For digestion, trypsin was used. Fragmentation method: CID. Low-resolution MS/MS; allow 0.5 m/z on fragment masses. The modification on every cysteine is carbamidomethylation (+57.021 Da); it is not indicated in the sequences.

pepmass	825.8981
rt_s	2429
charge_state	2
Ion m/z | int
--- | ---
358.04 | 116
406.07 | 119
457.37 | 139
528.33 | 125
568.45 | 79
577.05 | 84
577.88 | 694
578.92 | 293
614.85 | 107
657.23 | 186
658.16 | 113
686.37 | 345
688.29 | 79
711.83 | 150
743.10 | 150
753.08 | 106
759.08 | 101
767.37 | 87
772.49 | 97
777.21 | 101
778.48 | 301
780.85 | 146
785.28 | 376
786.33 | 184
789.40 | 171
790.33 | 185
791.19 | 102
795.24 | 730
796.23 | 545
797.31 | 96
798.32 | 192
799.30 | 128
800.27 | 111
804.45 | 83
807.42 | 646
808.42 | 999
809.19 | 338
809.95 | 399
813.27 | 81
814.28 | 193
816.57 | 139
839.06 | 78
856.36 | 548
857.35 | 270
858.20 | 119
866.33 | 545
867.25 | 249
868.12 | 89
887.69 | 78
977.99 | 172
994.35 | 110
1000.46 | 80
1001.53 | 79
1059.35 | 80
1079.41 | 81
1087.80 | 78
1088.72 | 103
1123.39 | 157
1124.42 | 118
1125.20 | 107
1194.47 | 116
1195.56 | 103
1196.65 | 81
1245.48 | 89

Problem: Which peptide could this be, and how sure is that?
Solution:
1. DIEVAEQAPEYSATK | 99%

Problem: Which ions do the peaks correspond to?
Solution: 358.04 [b3], 406.07 [y4], 528.33 [b5], 657.23 [b6], 711.83 [y13²⁺], 767.37 [b7-H2O], 785.28 [b7], 786.33 [b7 isotope], 795.24 [y7], 856.36 [b8], 857.35 [b8 isotope], 866.33 [y8], 867.25 [y8 isotope], 994.35 [y9], 1123.39 [y10], 1124.42 [y10 isotope], 1194.47 [y11], 1195.56 [y11 isotope], 1245.48 [b11]

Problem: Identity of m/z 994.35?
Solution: m/z 994.35 represents y9, namely the last 9 residues (QAPEYSATK), charge 1+.